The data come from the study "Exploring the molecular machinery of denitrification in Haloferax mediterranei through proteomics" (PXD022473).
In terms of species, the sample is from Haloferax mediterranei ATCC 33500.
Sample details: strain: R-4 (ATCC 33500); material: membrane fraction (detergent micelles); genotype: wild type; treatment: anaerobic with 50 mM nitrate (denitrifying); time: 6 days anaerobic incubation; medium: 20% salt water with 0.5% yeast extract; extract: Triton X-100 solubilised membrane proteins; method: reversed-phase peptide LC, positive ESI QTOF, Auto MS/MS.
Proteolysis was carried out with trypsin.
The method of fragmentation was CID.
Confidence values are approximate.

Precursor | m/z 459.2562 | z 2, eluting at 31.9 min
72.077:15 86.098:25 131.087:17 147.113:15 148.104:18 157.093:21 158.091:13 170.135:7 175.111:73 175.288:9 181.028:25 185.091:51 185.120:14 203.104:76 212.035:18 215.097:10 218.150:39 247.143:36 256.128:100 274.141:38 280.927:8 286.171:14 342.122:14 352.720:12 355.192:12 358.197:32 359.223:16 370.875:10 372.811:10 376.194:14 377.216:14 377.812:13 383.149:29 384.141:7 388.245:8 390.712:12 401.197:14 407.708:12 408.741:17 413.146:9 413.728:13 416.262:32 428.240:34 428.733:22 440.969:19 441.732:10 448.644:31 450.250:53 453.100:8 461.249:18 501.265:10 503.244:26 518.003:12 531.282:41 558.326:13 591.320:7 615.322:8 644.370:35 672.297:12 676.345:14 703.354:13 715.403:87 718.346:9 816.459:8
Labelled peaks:
416.26  y3+ +IQR
531.28  y4+ +D
644.37  y5+ +L
715.40  y6+ +A
816.46  y7+ +T
203.10  b2+ +TT
274.14  b3+ +A
158.09  y1-NH3+
185.09  b2-H2O+
256.13  b3-H2O+
175.11  a2+
450.25  parent-H2O++
86.10  immonium L/I
Sequence: TTALDIQR 99%
Modifications: none
Chemical formula: C38H68N12O14
Matched intensity: 44%
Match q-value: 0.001
Taxon: Haloferax mediterranei
Neutral mass: 916.498 Da
Order taken from the database: I6-R8